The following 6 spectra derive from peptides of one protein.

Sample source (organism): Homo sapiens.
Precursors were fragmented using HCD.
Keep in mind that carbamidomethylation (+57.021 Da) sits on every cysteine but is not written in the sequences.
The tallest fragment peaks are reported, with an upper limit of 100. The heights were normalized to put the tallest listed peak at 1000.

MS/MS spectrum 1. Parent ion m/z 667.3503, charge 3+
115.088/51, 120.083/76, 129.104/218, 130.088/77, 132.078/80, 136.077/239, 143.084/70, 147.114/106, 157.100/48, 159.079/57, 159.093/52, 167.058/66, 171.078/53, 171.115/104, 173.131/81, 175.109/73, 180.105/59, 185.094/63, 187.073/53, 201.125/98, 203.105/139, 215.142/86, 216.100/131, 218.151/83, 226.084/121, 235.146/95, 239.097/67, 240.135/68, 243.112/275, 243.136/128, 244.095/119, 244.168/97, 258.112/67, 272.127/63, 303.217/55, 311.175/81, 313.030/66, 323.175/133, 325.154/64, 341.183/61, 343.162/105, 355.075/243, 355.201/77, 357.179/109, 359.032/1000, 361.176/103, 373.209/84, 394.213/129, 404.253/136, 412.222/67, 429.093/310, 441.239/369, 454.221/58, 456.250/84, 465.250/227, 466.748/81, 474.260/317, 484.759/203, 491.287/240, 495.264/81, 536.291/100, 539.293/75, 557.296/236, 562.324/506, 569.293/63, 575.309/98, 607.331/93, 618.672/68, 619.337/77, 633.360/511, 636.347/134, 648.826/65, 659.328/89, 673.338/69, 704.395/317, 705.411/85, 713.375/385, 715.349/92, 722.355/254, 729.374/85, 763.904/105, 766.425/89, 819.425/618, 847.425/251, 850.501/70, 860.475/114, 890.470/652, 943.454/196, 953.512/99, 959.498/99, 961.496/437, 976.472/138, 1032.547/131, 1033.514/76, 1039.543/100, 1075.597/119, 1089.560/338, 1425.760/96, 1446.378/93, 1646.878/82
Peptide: TTSALTPGPAAAAADAAASSVAK
Confidence in the match: almost certain
Alternative assignments: nothing close
Fragment ions: int. AA-CO = 115.088 | y1-H2O = 129.104 | y1-NH3 = 130.088 | int. AA = 143.084 | y1 = 147.114 | int. SA = 159.079 | int. VA = 171.115 | a2 = 175.109 | b2-H2O = 185.094 | int. AD = 187.073 | y2-NH3 = 201.125 | b2 = 203.105 | int. LT = 215.142 | y2 = 218.151 | int. PAA = 240.135 | int. AAD = 258.112 | b3-H2O = 272.127 | int. PAAA = 311.175 | int. PGPA = 323.175 | b4-H2O = 343.162 | b4 = 361.176 | int. TSAL = 373.209 | int. PGPAA = 394.213 | y4 = 404.253 | b5-H2O = 456.250 | int. PGPAAA = 465.250 | b5 = 474.260 | y5 = 491.287 | b6-H2O = 557.296 | y6 = 562.324 | b6 = 575.309 | y7 = 633.360 | y15++ = 636.347 | y8 = 704.395 | y17++ = 713.375 | b8 = 729.374 | y18++ = 763.904 | y9 = 819.425 | y10 = 890.470 | y11 = 961.496 | y12 = 1032.547 | b12 = 1039.543 | y17 = 1425.760

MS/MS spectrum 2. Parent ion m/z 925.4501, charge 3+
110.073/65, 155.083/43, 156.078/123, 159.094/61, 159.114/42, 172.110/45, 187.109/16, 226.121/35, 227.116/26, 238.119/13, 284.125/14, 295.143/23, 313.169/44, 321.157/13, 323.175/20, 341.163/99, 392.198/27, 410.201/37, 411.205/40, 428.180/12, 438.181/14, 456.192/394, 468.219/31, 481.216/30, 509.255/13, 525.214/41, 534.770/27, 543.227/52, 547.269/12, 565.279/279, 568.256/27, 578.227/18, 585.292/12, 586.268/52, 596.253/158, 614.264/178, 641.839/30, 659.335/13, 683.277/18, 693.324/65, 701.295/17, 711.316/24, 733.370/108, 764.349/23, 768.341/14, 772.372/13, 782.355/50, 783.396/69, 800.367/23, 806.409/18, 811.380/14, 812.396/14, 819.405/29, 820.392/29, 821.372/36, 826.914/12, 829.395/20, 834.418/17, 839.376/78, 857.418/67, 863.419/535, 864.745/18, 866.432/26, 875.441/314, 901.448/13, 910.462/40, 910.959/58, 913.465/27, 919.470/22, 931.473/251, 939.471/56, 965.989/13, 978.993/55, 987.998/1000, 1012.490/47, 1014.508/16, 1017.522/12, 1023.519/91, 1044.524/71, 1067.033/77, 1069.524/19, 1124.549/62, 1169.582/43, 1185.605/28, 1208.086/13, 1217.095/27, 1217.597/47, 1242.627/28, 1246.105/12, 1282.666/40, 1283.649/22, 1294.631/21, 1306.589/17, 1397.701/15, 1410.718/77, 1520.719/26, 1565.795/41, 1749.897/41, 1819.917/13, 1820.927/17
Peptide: SVPGWDSAPGAPSPADITHPTPAPGPSAH
Confidence in the match: almost certain
Alternative assignments: nothing close
Fragment ions: imm H = 110.073 | int. PG = 155.083 | y1 = 156.078 | imm W = 159.094 | a2 = 159.114 | b2 = 187.109 | int. APG = 226.121 | y2 = 227.116 | int. PAD = 284.125 | b4-H2O = 323.175 | int. PGW = 341.163 | y4 = 411.205 | int. PGWD = 456.192 | y5 = 468.219 | b5-H2O = 509.255 | y11++ = 534.770 | int. PGWDS = 543.227 | y6-H2O = 547.269 | y6 = 565.279 | y12++ = 585.292 | int. PGWDSA = 614.264 | y13++ = 641.839 | b7-H2O = 711.316 | y8 = 733.370 | a8 = 772.372 | b8-H2O = 782.355 | y16++ = 783.396 | b8 = 800.367 | y17++ = 826.914 | y9 = 834.418 | y27+++ = 863.419 | y18-H2O++ = 866.432 | y18++ = 875.441 | y19++ = 910.959 | y10-H2O = 913.465 | y10 = 931.473 | y20++ = 939.471 | y21-H2O++ = 978.993 | y21++ = 987.998 | b21-H2O++ = 1012.490 | y22-H2O++ = 1014.508 | y22++ = 1023.519 | y23++ = 1067.033 | y24++ = 1124.549 | y12 = 1169.582 | y25++ = 1217.597 | y26++ = 1246.105 | y13 = 1282.666 | y27++ = 1294.631 | y14 = 1397.701 | y16 = 1565.795 | y19 = 1820.927

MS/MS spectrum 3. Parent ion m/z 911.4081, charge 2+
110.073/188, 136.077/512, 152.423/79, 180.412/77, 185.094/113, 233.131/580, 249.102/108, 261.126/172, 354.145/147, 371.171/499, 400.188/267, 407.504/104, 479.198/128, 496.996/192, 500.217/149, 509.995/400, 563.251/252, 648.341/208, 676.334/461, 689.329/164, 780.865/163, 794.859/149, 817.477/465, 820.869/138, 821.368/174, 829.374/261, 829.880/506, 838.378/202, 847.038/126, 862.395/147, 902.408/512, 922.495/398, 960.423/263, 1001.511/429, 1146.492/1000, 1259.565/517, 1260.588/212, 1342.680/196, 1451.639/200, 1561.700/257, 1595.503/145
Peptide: YPSSQLGEMSLEEHSQ
Confidence in the match: almost certain
Alternative assignments: nothing close
Fragment ions: imm H = 110.073 | imm Y = 136.077 | int. PS = 185.094 | a2 = 233.131 | b2 = 261.126 | y3-NH3 = 354.145 | y3 = 371.171 | int. PSSQ = 400.188 | y4 = 500.217 | b5 = 563.251 | a6 = 648.341 | b6 = 676.334 | b14++ = 794.859 | y15-H2O++ = 820.869 | y15-NH3++ = 821.368 | y7 = 829.374 | y15++ = 829.880 | b15++ = 838.378 | b8 = 862.395 | prec-H2O++ = 902.408 | y8 = 960.423 | y10 = 1146.492 | y11 = 1259.565 | b13 = 1451.639 | y14 = 1561.700

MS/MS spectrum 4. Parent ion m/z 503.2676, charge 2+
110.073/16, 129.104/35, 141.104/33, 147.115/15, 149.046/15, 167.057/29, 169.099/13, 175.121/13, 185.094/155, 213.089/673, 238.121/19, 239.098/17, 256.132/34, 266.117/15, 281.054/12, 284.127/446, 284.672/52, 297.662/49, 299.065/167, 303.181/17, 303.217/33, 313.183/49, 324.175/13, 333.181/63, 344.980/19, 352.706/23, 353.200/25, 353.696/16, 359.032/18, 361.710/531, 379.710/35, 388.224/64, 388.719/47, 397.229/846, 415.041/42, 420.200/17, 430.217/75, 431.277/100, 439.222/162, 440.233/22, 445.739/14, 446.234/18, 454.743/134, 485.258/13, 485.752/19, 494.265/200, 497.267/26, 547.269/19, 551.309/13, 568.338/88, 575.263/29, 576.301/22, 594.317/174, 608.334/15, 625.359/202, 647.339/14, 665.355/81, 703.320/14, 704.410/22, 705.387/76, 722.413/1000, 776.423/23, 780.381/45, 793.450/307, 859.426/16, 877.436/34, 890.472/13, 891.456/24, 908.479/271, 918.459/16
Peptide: PDAPGHQRK
Confidence in the match: almost certain
Alternative assignments: nothing close
Fragment ions: imm H = 110.073 | y1-H2O = 129.104 | int. AP-CO = 141.104 | y1 = 147.115 | int. AP = 169.099 | a2 = 185.094 | b2 = 213.089 | a3 = 256.132 | b3-H2O = 266.117 | b3 = 284.127 | y4++ = 284.672 | y2 = 303.217 | y5++ = 313.183 | y6-NH3++ = 353.200 | y6++ = 361.710 | y7-NH3++ = 388.719 | y7++ = 397.229 | int. PGHQ = 420.200 | b8++ = 430.217 | y3 = 431.277 | y8-H2O++ = 445.739 | y8-NH3++ = 446.234 | y8++ = 454.743 | prec-H2O++ = 494.265 | a6 = 547.269 | y4-NH3 = 551.309 | y4 = 568.338 | b6 = 575.263 | y5-NH3 = 608.334 | y5 = 625.359 | b7 = 703.320 | y6-NH3 = 705.387 | y6 = 722.413 | y7-NH3 = 776.423 | y7 = 793.450 | b8 = 859.426 | y8-H2O = 890.472 | y8-NH3 = 891.456 | y8 = 908.479

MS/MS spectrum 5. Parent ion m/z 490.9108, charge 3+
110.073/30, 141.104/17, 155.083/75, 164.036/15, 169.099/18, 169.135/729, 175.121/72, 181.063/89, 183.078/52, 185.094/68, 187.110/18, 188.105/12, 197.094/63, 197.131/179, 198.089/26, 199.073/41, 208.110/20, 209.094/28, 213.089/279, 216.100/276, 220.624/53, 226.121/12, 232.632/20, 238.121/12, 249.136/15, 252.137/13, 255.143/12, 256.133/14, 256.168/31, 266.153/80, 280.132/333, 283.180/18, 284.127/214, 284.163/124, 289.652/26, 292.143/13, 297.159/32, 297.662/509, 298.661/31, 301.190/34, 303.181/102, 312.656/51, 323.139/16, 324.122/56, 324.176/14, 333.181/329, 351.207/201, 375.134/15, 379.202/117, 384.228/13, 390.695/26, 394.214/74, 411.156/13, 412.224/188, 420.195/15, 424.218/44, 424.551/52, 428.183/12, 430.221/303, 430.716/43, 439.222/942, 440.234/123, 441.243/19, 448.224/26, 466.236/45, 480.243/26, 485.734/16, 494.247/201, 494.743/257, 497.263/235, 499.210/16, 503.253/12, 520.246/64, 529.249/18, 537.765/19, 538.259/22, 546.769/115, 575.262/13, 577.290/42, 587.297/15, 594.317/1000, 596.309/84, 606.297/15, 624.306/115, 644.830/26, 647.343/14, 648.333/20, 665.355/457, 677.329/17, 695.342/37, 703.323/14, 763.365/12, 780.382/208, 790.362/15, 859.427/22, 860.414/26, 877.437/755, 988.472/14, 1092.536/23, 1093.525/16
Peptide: [-17.0265]-QAPVSQPDAPGHQR
Confidence in the match: almost certain
Alternative assignments: nothing close
Fragment ions: imm H = 110.073 | int. AP-CO = 141.104 | a2 = 155.083 | int. AP = 169.099 | int. PV-CO = 169.135 | y1 = 175.121 | b2 = 183.078 | int. PD-CO = 185.094 | int. VS = 187.110 | int. SQ-CO = 188.105 | int. PV = 197.131 | int. SQ-H2O = 198.089 | int. PD = 213.089 | int. SQ = 216.100 | y3++ = 220.624 | int. QP = 226.121 | y4++ = 249.136 | a3 = 252.137 | int. PVS-H2O = 266.153 | b3 = 280.132 | int. PDA = 284.127 | int. PVS = 284.163 | int. PGH = 292.143 | y5++ = 297.662 | y2 = 303.181 | y6++ = 333.181 | a4 = 351.207 | b4 = 379.202 | y7++ = 390.695 | int. PVSQ = 412.224 | int. SQPD = 428.183 | y8-H2O++ = 430.221 | y8++ = 439.222 | b5-H2O = 448.224 | b5 = 466.236 | y9-H2O++ = 494.247 | y9-NH3++ = 494.743 | y4 = 497.263 | y9++ = 503.253 | y10-H2O++ = 537.765 | y10-NH3++ = 538.259 | y10++ = 546.769 | int. PDAPGH = 575.262 | y5-NH3 = 577.290 | y11-H2O++ = 587.297 | y5 = 594.317 | y11++ = 596.309 | int. PVSQPD = 624.306 | y12++ = 644.830 | y6-NH3 = 648.333 | y6 = 665.355 | y7 = 780.382 | y8-H2O = 859.427 | y8-NH3 = 860.414 | y8 = 877.437 | y9-NH3 = 988.472 | y10 = 1092.536

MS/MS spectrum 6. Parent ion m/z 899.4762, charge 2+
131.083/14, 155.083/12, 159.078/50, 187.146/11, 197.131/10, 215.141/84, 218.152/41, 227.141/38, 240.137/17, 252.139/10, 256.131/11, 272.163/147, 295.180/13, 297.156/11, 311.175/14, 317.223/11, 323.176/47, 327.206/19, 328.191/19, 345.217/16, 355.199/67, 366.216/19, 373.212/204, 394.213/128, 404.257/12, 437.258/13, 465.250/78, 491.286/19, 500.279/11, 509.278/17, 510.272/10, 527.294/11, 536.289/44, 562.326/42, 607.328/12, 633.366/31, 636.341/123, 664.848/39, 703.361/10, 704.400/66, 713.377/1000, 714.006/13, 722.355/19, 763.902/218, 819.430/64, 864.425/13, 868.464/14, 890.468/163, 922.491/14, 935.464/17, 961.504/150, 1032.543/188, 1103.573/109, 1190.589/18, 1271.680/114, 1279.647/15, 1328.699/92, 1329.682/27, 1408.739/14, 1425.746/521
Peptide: SALTPGPAAAAADAAASSVAK
Confidence in the match: almost certain
Alternative assignments: nothing close
Fragment ions: a2 = 131.083 | int. PG = 155.083 | b2 = 159.078 | int. LT-CO = 187.146 | int. LT-H2O = 197.131 | int. LT = 215.141 | y2 = 218.152 | int. PAA = 240.137 | int. PGP = 252.139 | int. TPG = 256.131 | b3 = 272.163 | int. GPAA = 297.156 | int. PAAA = 311.175 | y3 = 317.223 | int. PGPA = 323.176 | a4 = 345.217 | b4-H2O = 355.199 | b4 = 373.212 | int. PGPAA = 394.213 | y4 = 404.257 | int. PGPAAA = 465.250 | y5 = 491.286 | b6-H2O = 509.278 | b6 = 527.294 | y6 = 562.326 | y7 = 633.366 | y15++ = 636.341 | y16++ = 664.848 | y8 = 704.400 | y17++ = 713.377 | y18++ = 763.902 | y9 = 819.430 | y10 = 890.468 | y11 = 961.504 | y12 = 1032.543 | y13 = 1103.573 | y15 = 1271.680 | y16 = 1328.699 | y17 = 1425.746

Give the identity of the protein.
Vascular endothelial growth factor B (VEGFB, P49765).

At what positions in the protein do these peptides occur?
QAPVSQPDAPGHQR (20-33), PDAPGHQRK (26-34), YPSSQLGEMSLEEHSQ (106-121), SVPGWDSAPGAPSPADITHPTPAPGPSAH (149-177), TTSALTPGPAAAAADAAASSVAK (182-204), SALTPGPAAAAADAAASSVAK (184-204).

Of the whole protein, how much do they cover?
83 of 207 residues (40%).